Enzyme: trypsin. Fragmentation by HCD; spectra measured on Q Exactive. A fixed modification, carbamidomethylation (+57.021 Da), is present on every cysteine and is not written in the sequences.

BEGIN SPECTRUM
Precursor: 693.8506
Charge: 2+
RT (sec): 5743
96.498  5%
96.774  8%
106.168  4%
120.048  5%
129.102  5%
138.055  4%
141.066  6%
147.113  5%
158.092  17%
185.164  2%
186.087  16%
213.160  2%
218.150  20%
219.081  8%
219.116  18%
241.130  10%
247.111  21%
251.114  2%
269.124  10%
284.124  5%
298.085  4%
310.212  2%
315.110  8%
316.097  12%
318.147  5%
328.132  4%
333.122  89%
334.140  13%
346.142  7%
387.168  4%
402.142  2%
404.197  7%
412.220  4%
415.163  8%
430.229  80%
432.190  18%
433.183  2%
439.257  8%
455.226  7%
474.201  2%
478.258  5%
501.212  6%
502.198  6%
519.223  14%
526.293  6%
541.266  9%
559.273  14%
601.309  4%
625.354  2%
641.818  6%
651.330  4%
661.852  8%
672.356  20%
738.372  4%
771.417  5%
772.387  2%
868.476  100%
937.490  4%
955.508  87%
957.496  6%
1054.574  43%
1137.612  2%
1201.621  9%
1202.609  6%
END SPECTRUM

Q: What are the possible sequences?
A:
1. NAM[+15.9949]VSPVLEPDAK, 99%

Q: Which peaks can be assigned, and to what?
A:
- y1-H2O+, 129.102
- y1+, 147.113
- a2+, 158.092
- internal VL-CO, 185.164
- b2+, 186.087
- internal VL, 213.160
- y2+, 218.150
- internal AM[+15.9949], 219.081
- internal M[+15.9949]V-CO, 219.116
- internal M[+15.9949]V, 247.111
- b3-CH4SO+, 269.124
- internal PDA, 284.124
- internal PVL, 310.212
- b3-H2O+, 315.110
- b3-NH3+, 316.097
- internal AM[+15.9949]V, 318.147
- b3+, 333.122
- internal M[+15.9949]VS, 334.140
- a4+, 404.197
- y4-H2O+, 412.220
- b4-NH3+, 415.163
- y4+, 430.229
- b4+, 432.190
- internal PVLE, 439.257
- b5-CH4SO+, 455.226
- y9++, 478.258
- b5-H2O+, 501.212
- b5-NH3+, 502.198
- b5+, 519.223
- y5-H2O+, 541.266
- y5+, 559.273
- y11++, 601.309
- internal PVLEPD, 651.330
- prec-CH4SO++, 661.852
- y6+, 672.356
- y7+, 771.417
- y8+, 868.476
- y9-H2O+, 937.490
- y9+, 955.508
- y10+, 1054.574
- y11-CH4SO+, 1137.612
- y11+, 1201.621

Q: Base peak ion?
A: The ion observed at m/z 868.476 is y8+. It represents the last 8 residues (PVLEPDAK), charge 1+.

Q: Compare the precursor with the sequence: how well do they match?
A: +0.4 ppm, based on a calculated m/z of 693.8503.

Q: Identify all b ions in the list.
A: b2, b3, b4 and b5.

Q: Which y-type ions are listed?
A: y1, y2, y4, y5, y6, y7, y8, y9, y10 and y11.